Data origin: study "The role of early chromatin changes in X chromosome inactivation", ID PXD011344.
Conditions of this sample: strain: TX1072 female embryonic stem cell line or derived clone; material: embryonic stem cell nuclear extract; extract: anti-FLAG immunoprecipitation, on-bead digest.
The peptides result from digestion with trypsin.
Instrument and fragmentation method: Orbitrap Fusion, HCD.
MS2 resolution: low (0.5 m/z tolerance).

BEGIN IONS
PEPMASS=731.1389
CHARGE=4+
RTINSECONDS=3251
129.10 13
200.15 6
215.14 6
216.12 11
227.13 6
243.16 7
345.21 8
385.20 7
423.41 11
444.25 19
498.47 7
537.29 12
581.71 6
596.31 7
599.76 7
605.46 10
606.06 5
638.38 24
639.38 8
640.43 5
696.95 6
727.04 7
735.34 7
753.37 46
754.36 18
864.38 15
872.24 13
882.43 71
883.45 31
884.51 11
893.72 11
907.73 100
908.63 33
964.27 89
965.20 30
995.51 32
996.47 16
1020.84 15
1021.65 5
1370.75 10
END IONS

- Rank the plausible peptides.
  SKEVPVKEKPSFELSGALLEDTNTFR (firm)

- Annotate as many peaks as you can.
  216.12 is b2 | 345.21 is b3 | 423.41 is y3 | 444.25 is b4 | 498.47 is y8^2+ | 537.29 is y4 | 605.46 is b11^2+ or b17^3+ | 638.38 is y5 | 639.38 is y5 isotope | 640.43 is b6 | 727.04 is parent-H2O^4+ | 735.34 is y6-H2O | 753.37 is y6 | 754.36 is y6 isotope | 864.38 is y7-H2O | 872.24 is b16^2+ | 882.43 is y7 | 883.45 is y7 isotope | 907.73 is b17^2+ | 964.27 is b18^2+ | 995.51 is y8 | 996.47 is y8 isotope | 1020.84 is b19^2+

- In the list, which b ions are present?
  b2, b3, b4, b6, b16, b17, b18 and b19.

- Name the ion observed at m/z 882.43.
  The peak at m/z 882.43 comes from y7, that is, the last 7 residues (EDTNTFR), charge 1+.